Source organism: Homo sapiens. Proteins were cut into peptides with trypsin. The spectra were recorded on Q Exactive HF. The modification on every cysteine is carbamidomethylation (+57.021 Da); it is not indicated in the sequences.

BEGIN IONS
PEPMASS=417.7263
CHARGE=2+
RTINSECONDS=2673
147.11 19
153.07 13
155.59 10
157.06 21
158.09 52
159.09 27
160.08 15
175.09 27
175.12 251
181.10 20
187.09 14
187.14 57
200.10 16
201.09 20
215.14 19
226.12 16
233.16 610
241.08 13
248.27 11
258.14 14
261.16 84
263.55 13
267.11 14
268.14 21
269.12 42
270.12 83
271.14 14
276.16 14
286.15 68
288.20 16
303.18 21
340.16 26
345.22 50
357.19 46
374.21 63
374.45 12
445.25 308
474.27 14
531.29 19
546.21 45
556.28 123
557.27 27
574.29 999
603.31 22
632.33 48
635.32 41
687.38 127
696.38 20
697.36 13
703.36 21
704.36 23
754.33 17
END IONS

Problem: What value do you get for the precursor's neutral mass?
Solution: 833.438 Da, the result of (m/z minus 1.00728) times 2.

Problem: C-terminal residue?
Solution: It is arginine (R).

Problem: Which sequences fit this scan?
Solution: FIEAAQR (confidence 99%)

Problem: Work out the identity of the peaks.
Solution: 574.29: y5, 233.16: a2, 445.25: y4, 175.12: y1, 687.38: y6, 556.28: y5-18, 261.16: b2, 286.15: y2-17, 374.21: y3, 158.09: y1-17, 357.19: y3-17, 557.27: y5-17, 303.18: y2, 201.09: internal EA, 200.10: internal AQ

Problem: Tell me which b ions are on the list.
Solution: b2.

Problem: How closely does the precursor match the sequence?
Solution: The deviation from the calculated m/z of 417.7271 is -1.8 ppm.

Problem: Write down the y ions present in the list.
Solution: y1, y2, y3, y4, y5 and y6.

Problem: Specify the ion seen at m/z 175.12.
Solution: The ion y1 accounts for m/z 175.12: the last residue (R), charge 1+.